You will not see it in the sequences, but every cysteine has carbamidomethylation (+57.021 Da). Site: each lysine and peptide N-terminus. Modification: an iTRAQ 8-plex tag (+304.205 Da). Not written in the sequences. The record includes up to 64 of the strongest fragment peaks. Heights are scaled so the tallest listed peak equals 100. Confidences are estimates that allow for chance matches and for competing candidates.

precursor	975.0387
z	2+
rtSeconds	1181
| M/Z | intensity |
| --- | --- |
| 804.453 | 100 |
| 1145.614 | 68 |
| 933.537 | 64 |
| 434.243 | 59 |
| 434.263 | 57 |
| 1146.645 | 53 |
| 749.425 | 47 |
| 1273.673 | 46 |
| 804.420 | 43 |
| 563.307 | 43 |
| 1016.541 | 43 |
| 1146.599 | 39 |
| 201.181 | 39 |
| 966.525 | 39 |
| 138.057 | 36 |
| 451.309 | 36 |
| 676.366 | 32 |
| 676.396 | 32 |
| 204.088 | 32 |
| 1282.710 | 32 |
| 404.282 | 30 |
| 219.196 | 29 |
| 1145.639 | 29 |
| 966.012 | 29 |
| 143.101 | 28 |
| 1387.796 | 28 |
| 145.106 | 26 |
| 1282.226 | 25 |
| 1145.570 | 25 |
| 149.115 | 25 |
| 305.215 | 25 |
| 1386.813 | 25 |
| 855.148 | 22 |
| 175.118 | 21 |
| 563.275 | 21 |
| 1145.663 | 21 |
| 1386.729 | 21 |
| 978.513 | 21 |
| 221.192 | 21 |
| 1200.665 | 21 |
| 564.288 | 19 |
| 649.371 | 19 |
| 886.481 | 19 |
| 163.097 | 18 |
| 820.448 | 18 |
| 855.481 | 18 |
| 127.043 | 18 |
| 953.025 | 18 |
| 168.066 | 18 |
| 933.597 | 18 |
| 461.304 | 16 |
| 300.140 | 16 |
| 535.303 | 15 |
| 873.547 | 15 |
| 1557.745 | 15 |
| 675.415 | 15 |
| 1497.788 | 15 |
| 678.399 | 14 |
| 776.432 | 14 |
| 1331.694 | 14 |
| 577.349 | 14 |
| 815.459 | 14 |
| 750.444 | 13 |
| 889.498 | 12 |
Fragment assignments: 175.12 (y1+) | 749.43 (y7+) | 820.45 (y8+) | 933.54 (y9+) | 1145.61 (y11+) | 1273.67 (y12+) | 434.26 (b1+) | 563.31 (b2+) | 676.40 (b3+) | 804.45 (b4+) | 1016.54 (b6+) | 1200.67 (b8+) | 1497.79 (y14-H2O+) | 535.30 (a2+) | 966.01 (p-H2O++) | 966.53 (p-NH3++) | 305.22 (cleaved tag)
Top hit: EELQPDLAATTTVTR
Est. probability: 0.99
Elemental formula: C76[13C]7H141N22[15N]O30 | Theoretical neutral mass: 1948.0420 Da | Precursor mass error: +10.7 ppm | Matched intensity: 38% | Backbone bonds with an ion: 8 of 14 | Order taken from the database: P5-D6, A9-T14

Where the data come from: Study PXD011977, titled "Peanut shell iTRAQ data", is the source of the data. Sampled organism(s): Arachis hypogaea. Conditions of this sample: run type: fraction series; material: shell; extract: high-pH reversed-phase peptide fraction; itraq channels: mixed treatment conditions. The protease used was trypsin. The instrument used was TripleTOF 5600.